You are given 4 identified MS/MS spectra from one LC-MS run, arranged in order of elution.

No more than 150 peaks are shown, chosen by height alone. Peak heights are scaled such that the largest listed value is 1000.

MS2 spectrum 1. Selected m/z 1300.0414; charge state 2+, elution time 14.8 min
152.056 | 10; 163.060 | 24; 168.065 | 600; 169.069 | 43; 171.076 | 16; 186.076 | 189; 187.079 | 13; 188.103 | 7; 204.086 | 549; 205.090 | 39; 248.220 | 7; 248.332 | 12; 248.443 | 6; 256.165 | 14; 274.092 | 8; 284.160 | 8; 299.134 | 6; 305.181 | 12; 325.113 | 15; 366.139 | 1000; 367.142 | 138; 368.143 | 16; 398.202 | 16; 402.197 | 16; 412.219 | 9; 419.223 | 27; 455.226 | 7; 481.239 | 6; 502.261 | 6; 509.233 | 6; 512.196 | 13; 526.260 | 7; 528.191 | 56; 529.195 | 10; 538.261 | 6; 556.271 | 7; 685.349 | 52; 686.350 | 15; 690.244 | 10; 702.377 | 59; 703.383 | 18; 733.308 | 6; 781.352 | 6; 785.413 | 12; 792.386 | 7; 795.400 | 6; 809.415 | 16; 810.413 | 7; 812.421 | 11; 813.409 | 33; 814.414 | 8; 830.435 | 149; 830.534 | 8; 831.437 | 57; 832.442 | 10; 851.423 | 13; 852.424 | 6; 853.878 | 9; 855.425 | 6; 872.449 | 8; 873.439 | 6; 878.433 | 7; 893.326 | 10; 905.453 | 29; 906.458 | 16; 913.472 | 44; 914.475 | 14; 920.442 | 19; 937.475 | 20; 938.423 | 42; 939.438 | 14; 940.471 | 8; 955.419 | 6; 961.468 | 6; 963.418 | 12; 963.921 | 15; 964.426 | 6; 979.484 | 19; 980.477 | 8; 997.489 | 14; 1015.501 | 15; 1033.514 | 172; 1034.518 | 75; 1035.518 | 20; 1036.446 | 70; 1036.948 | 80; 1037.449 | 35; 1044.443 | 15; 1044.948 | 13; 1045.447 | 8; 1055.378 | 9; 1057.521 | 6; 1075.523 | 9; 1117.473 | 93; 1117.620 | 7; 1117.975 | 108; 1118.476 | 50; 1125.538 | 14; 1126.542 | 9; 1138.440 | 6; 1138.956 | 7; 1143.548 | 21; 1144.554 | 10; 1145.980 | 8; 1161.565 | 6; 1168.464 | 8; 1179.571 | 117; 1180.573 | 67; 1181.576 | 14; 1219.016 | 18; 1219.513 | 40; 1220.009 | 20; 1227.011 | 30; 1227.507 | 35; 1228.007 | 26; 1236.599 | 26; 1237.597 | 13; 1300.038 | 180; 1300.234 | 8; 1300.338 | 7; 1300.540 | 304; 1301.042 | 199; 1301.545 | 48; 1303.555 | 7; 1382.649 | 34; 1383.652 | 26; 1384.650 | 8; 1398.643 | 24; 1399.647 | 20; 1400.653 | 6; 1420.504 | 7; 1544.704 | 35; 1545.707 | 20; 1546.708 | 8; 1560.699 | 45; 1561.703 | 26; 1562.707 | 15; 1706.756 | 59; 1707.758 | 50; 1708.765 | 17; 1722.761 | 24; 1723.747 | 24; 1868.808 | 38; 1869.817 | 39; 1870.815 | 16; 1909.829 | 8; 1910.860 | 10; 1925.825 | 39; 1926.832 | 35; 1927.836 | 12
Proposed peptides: {"GAPGINGTK carrying about 1785 Da of N-glycan of unsettled composition": "probable, 90%"}
Measured neutral mass: 2598.068 Da
Peaks accounted for: 366.139 [HexHexNAc oxonium] | 168.065 [HexNAc-2H2O oxonium] | 204.086 [HexNAc oxonium] | 1300.540 [prec²⁺ isotope] | 1301.042 [prec²⁺ 2nd isotope] | 186.076 [HexNAc-H2O oxonium] | 1300.038 [prec²⁺] | 367.142 [HexHexNAc oxonium isotope] | 1706.756 [Y5] | 528.191 [Hex2HexNAc oxonium] | 1707.758 [Y5 isotope] | 1301.545 [prec²⁺ 3rd isotope] | 169.069 [HexNAc-2H2O oxonium isotope] | 205.090 [HexNAc oxonium isotope] | 1544.704 [Y4] | 1382.649 [Y3] | 419.223 [y4] | 1383.652 [Y3 isotope] | 1545.707 [Y4 isotope] | 1708.765 [Y5 2nd isotope] | 368.143 [HexHexNAc oxonium 2nd isotope] | 402.197 [y4-NH3] | 187.079 [HexNAc-H2O oxonium isotope] | 305.181 [y3] | 529.195 [Hex2HexNAc oxonium isotope] | 1546.708 [Y4 2nd isotope] | 1384.650 [Y3 2nd isotope]

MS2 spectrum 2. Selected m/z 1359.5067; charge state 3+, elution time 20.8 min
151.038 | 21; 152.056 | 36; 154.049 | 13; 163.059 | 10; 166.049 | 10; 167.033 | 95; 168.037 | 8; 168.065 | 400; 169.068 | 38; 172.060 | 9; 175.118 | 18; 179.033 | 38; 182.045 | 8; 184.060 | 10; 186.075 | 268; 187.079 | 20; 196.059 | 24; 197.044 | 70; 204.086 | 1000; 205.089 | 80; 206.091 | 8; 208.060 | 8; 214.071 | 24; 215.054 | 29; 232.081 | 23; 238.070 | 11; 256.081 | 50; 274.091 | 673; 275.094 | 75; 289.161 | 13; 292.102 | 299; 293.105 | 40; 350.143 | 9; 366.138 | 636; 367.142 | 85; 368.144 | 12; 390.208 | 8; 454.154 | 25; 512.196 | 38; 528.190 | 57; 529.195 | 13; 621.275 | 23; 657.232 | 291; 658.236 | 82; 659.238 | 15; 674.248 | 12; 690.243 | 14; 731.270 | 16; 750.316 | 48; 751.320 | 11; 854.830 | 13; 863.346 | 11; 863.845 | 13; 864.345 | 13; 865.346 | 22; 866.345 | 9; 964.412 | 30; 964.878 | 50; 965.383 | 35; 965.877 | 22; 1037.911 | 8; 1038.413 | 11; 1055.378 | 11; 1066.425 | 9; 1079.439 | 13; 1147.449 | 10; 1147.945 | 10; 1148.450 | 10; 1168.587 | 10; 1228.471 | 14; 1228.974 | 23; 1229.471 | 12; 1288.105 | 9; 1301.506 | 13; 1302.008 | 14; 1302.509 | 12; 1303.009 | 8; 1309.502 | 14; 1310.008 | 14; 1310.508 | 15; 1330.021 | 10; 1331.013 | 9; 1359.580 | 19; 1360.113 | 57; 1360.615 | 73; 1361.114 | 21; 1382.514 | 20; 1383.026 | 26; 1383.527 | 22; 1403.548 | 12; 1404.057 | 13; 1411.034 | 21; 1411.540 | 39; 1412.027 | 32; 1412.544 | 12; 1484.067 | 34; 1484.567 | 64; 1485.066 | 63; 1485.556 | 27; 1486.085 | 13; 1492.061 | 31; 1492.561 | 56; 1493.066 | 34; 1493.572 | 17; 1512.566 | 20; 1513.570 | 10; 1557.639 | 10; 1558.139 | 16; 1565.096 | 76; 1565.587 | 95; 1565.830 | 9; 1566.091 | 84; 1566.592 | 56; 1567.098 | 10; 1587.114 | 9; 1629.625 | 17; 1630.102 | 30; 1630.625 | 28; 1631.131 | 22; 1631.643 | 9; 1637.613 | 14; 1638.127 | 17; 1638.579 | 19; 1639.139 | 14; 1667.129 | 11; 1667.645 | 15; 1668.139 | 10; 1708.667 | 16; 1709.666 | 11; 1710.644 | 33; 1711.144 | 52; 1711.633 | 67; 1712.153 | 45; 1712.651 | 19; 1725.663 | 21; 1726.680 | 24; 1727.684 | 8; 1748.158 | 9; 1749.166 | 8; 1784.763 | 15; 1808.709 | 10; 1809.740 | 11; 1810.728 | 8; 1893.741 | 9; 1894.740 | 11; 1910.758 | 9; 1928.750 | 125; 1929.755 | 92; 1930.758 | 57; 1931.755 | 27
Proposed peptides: {"VN(HexNAc4Hex5Fuc1NeuAc2)GSC(cam)EDVDEC(cam)ATGGR": "probable, 90%"}
Mods: an N-glycan of composition HexNAc4Hex5Fuc1NeuAc2 on N2, carbamidomethylation on C5 and carbamidomethylation on C11 | Precursor mass error: -1.2 ppm | Bond coverage: 8 of 15 | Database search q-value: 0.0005 | Measured neutral mass: 4075.498 Da
Peaks accounted for: 204.086 [HexNAc oxonium] | 274.091 [NeuAc-H2O oxonium] | 366.138 [HexHexNAc oxonium] | 168.065 [HexNAc-2H2O oxonium] | 292.102 [NeuAc oxonium] | 657.232 [HexHexNAcNeuAc oxonium] | 186.075 [HexNAc-H2O oxonium] | 1928.750 [Y1] | 1929.755 [Y1 isotope] | 367.142 [HexHexNAc oxonium isotope] | 658.236 [HexHexNAcNeuAc oxonium isotope] | 205.089 [HexNAc oxonium isotope] | 275.094 [NeuAc-H2O oxonium isotope] | 528.190 [Hex2HexNAc oxonium] | 1930.758 [Y1 2nd isotope] | 964.878 [Y1²⁺] | 750.316 [y7] | 293.105 [NeuAc oxonium isotope] | 512.196 [HexHexNAcFuc oxonium] | 169.068 [HexNAc-2H2O oxonium isotope] | 965.383 [Y1²⁺ isotope] | 964.412 [y9] | 1931.755 [Y1 3rd isotope] | 1726.680 [Y0 isotope] | 621.275 [y6] | 1228.974 [Y4²⁺ isotope] | 965.877 [Y1²⁺ 2nd isotope] | 865.346 [y8] | 1725.663 [Y0] | 187.079 [HexNAc-H2O oxonium isotope] | 1512.566 [y14] | 175.118 [y1] | 659.238 [HexHexNAcNeuAc oxonium 2nd isotope] | 1310.508 [Y5²⁺ 2nd isotope] | 1309.502 [Y5²⁺] | 1310.008 [Y5²⁺ isotope] | 1228.471 [Y4²⁺] | 863.845 [Y0²⁺ isotope] | 1079.439 [y10] | 864.345 [Y0²⁺ 2nd isotope] | 289.161 [y3] | 529.195 [Hex2HexNAc oxonium isotope] | 368.144 [HexHexNAc oxonium 2nd isotope] | 1229.471 [Y4²⁺ 2nd isotope] | 863.346 [Y0²⁺] | 751.320 [y7 isotope] | 1513.570 [y14 isotope] | 866.345 [y8 isotope] | 206.091 [HexNAc oxonium 2nd isotope] | 1727.684 [Y0 2nd isotope]

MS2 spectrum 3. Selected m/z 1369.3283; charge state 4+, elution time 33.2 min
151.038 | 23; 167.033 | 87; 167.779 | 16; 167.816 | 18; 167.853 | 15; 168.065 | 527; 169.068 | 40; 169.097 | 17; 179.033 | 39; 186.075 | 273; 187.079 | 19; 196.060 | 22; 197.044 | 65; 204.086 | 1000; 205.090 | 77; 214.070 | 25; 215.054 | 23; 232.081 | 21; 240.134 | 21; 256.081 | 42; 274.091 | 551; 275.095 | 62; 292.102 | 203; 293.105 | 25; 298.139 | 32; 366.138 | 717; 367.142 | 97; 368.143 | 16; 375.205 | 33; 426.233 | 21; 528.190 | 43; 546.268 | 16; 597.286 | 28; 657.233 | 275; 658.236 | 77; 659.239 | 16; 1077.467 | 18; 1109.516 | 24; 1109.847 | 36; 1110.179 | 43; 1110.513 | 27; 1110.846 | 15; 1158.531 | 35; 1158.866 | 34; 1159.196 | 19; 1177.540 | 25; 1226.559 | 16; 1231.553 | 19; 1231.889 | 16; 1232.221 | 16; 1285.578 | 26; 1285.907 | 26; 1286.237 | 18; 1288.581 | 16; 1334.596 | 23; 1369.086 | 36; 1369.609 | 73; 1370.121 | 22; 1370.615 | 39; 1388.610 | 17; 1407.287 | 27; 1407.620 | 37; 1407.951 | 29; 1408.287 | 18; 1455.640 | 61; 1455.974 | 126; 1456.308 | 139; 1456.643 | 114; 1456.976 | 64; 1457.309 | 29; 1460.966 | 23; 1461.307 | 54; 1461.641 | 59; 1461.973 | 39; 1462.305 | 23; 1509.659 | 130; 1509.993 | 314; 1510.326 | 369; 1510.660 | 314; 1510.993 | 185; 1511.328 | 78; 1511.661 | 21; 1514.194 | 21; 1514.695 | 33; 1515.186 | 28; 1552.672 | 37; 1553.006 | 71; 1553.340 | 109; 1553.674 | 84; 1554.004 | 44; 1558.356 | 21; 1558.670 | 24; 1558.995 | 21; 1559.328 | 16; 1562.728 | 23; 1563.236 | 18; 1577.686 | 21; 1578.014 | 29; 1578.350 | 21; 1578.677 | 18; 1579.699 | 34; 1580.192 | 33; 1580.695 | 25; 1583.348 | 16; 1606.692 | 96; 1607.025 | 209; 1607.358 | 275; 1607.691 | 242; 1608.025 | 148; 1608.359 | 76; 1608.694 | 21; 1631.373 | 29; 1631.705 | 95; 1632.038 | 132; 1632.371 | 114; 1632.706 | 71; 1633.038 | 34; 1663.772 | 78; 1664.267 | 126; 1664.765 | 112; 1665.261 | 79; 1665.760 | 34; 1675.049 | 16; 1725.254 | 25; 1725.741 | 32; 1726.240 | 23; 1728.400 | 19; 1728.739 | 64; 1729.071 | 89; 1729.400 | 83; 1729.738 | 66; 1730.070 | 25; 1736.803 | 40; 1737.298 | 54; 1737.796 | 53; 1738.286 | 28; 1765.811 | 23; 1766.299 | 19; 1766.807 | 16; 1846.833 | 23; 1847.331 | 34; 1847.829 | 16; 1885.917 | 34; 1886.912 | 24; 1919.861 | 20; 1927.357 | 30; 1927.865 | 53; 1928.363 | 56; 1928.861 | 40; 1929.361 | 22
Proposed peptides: {"ALDPAEKPLC(cam)LSNEN(HexNAc4Hex5Fuc1NeuAc2)ASHVEC(cam)ELGNPMK": "probable, 90%"}
Mods: carbamidomethylation on C10, an N-glycan of composition HexNAc4Hex5Fuc1NeuAc2 on N15 and carbamidomethylation on C21 | Precursor mass error: +1.2 ppm | Bond coverage: 4 of 27 | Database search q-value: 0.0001 | Measured neutral mass: 5473.284 Da
Peaks accounted for: 204.086 [HexNAc oxonium] | 366.138 [HexHexNAc oxonium] | 274.091 [NeuAc-H2O oxonium] | 168.065 [HexNAc-2H2O oxonium] | 657.233 [HexHexNAcNeuAc oxonium] | 186.075 [HexNAc-H2O oxonium] | 292.102 [NeuAc oxonium] | 1664.267 [Y1²⁺ isotope] | 1664.765 [Y1²⁺ 2nd isotope] | 367.142 [HexHexNAc oxonium isotope] | 1665.261 [Y1²⁺ 3rd isotope] | 1663.772 [Y1²⁺] | 205.090 [HexNAc oxonium isotope] | 658.236 [HexHexNAcNeuAc oxonium isotope] | 275.095 [NeuAc-H2O oxonium isotope] | 1928.363 [Y4²⁺ 2nd isotope] | 1737.298 [Y1+Fuc²⁺ isotope] | 1927.865 [Y4²⁺ isotope] | 1737.796 [Y1+Fuc²⁺ 2nd isotope] | 1110.179 [Y1³⁺ 2nd isotope] | 528.190 [Hex2HexNAc oxonium] | 1736.803 [Y1+Fuc²⁺] | 1928.861 [Y4²⁺ 3rd isotope] | 169.068 [HexNAc-2H2O oxonium isotope] | 1109.847 [Y1³⁺ isotope] | 1158.531 [y10-H2O] | 375.205 [y3] | 298.139 [internal-PAE] | 1927.357 [Y4²⁺] | 597.286 [b6] | 1738.286 [Y1+Fuc²⁺ 3rd isotope] | 1110.513 [Y1³⁺ 3rd isotope] | 293.105 [NeuAc oxonium isotope] | 1109.516 [Y1³⁺] | 426.233 [internal-PAEK] | 187.079 [HexNAc-H2O oxonium isotope] | 1077.467 [y9] | 169.097 [internal-PA] | 659.239 [HexHexNAcNeuAc oxonium 2nd isotope] | 368.143 [HexHexNAc oxonium 2nd isotope] | 546.268 [y5]

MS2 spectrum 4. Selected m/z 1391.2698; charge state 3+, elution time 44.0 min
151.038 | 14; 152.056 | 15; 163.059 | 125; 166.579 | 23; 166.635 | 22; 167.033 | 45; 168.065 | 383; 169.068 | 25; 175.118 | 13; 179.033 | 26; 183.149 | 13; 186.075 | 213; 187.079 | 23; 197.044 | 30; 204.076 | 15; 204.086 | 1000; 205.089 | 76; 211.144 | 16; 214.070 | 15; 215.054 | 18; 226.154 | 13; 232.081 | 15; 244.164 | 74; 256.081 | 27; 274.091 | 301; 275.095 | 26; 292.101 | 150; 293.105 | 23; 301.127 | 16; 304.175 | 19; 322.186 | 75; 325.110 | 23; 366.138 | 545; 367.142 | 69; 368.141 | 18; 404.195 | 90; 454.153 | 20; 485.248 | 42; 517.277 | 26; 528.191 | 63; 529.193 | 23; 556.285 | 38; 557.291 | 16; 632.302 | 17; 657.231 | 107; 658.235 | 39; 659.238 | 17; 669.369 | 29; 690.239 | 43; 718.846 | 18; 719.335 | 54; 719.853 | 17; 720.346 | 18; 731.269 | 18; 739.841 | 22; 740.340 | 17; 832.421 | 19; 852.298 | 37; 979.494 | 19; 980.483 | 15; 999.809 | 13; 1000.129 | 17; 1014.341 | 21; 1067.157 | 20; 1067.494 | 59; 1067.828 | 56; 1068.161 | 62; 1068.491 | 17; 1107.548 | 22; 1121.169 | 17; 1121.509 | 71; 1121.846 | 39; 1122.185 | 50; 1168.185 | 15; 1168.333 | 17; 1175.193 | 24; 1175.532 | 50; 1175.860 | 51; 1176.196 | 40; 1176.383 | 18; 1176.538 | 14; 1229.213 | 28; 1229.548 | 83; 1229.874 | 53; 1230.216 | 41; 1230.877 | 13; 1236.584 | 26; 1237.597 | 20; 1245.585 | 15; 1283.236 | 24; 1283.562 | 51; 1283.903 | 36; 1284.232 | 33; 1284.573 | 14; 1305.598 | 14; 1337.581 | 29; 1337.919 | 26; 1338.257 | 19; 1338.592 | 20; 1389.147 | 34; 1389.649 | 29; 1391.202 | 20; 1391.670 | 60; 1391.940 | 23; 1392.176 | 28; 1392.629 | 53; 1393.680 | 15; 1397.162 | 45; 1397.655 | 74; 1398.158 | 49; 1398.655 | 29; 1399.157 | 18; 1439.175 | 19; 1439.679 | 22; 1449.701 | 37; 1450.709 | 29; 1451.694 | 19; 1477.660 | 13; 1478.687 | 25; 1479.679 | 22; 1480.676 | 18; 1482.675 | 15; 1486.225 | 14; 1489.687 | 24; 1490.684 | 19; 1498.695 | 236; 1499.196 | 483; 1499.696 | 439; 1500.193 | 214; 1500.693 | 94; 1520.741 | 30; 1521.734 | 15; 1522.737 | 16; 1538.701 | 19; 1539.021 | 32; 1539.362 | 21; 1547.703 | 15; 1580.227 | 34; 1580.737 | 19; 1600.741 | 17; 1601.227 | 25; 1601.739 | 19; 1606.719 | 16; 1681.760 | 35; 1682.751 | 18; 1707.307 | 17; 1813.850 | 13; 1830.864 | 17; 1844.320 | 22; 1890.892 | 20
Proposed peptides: {"AIHYALNC(cam)C(cam)GLAGGVEQFISDIC(cam)PK with an N-glycan of about 1378 Da, composition not settled": "probable, 90%"}
Measured neutral mass: 4170.788 Da
Peaks accounted for: 204.086 [HexNAc oxonium] | 366.138 [HexHexNAc oxonium] | 1499.196 [Y1²⁺ isotope] | 1499.696 [Y1²⁺ 2nd isotope] | 168.065 [HexNAc-2H2O oxonium] | 1498.695 [Y1²⁺] | 1500.193 [Y1²⁺ 3rd isotope] | 186.075 [HexNAc-H2O oxonium] | 404.195 [y3] | 1229.548 [Y5³⁺ isotope] | 205.089 [HexNAc oxonium isotope] | 322.186 [b3] | 244.164 [y2] | 1397.655 [Y0²⁺ isotope] | 367.142 [HexHexNAc oxonium isotope] | 528.191 [Hex2HexNAc oxonium] | 1068.161 [Y2³⁺ 3rd isotope] | 1067.494 [Y2³⁺ isotope] | 1067.828 [Y2³⁺ 2nd isotope] | 719.335 [y6] | 1229.874 [Y5³⁺ 2nd isotope] | 1175.860 [Y4³⁺ 2nd isotope] | 1175.532 [Y4³⁺ isotope] | 1398.158 [Y0²⁺ 2nd isotope] | 1397.162 [Y0²⁺] | 485.248 [b4] | 1230.216 [Y5³⁺ 3rd isotope] | 1176.196 [Y4³⁺ 3rd isotope] | 556.285 [b5] | 1449.701 [y13] | 1520.741 [y14] | 1450.709 [y13 isotope] | 669.369 [b6] | 1398.655 [Y0²⁺ 3rd isotope] | 1229.213 [Y5³⁺] | 1236.584 [y10] | 517.277 [y4] | 169.068 [HexNAc-2H2O oxonium isotope] | 1175.193 [Y4³⁺] | 187.079 [HexNAc-H2O oxonium isotope] | 529.193 [Hex2HexNAc oxonium isotope] | 1107.548 [y9] | 1237.597 [y10 isotope] | 1067.157 [Y2³⁺] | 304.175 [b3-H2O] | 979.494 [y8] | 832.421 [y7] | 632.302 [y5] | 1121.169 [Y3³⁺] | 557.291 [b5 isotope] | 1522.737 [y14 2nd isotope] | 301.127 [internal-HY] | 1521.734 [y14 isotope] | 226.154 [y2-H2O]

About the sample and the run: Tissue samples come in paired C and N pieces from nine donors (G2–G10), possibly cancer and adjacent normal tissue. Plasma and RB samples were processed in triplicate with additional pretreatment variants (SMSC, RPR). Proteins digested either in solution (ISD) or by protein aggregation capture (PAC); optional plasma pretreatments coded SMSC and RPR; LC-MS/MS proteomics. Enzymatic digestion was performed using trypsin. The data were collected using HCD fragmentation.